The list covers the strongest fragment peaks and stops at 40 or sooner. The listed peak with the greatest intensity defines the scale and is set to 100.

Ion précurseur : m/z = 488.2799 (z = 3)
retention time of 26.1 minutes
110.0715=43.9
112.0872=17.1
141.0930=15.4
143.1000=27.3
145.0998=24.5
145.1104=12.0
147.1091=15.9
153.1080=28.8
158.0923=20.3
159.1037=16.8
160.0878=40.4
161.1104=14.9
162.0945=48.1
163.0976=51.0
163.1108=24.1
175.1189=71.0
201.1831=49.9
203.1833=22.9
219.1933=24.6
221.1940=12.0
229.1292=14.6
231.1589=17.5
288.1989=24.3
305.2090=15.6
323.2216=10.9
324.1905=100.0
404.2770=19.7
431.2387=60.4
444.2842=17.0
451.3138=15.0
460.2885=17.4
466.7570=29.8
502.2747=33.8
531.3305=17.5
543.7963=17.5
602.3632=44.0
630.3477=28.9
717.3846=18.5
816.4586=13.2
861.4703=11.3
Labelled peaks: b_3++ 324.1905, y_1 175.1189, b_5++ 431.2387, y_6 602.3632, b_7++ 502.2747, b_6++ 466.7570, b_3-NH3 630.3477, y_1-NH3 158.0923, y_7 717.3846, b_1++ 231.1589, y_5 531.3305, b_8-H2O++ 543.7963, y_4 460.2885, immonium R-NH3 112.0872, whole tag 305.2090, y_2-NH3 229.1292, y_8 816.4586, b_5 861.4703
Putative IDs:
1) [+304.2054]-RADVDAATLAR: confident, 99%
Chemical formula: C54[13C]7H107N20[15N]O20
Bonds covered: 7 of 10
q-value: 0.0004
Protein match: Desmin (DES, P17661)
Location: 212-222
Organism: Homo sapiens
Cleavage: one end was not made by the enzyme
Order not shown by the fragments: A2-D3, T8-A10

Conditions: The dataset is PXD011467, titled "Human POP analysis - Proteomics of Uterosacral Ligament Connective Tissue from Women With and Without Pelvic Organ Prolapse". Species of origin: Homo sapiens. Protease: trypsin. Which instrument? Q Exactive.